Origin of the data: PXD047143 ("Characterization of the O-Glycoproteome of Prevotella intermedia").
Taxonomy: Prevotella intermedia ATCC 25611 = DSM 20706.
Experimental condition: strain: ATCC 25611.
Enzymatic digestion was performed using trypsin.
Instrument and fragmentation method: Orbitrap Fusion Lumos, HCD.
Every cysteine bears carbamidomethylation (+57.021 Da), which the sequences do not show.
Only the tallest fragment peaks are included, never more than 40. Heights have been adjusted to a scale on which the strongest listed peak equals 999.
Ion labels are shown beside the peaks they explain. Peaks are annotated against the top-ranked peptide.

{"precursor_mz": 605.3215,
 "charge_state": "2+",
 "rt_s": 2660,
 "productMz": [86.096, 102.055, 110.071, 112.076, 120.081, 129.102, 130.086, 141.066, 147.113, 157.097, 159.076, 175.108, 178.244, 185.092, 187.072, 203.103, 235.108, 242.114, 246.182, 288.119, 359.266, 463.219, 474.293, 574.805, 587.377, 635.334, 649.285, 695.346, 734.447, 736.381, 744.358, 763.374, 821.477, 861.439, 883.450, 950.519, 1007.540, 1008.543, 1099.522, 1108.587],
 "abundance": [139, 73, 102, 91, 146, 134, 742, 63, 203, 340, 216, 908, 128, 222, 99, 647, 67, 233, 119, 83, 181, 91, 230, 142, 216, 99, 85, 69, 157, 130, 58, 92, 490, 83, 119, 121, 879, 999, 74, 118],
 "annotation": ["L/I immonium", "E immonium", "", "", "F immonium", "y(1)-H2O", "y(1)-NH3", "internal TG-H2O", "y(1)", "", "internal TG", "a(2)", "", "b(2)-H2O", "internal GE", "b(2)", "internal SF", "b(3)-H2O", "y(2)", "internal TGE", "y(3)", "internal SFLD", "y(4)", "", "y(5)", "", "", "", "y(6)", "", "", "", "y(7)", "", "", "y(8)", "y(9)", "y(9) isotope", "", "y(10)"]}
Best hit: TTGESFLDLVK
Reliability: 99%
Modified residues: none; Calculated monoisotopic mass: 1208.6289 Da; Precursor mass error: -0.3 ppm; Matched intensity: 82%; Bond coverage: 10 of 10; Residues whose order the peaks leave open: none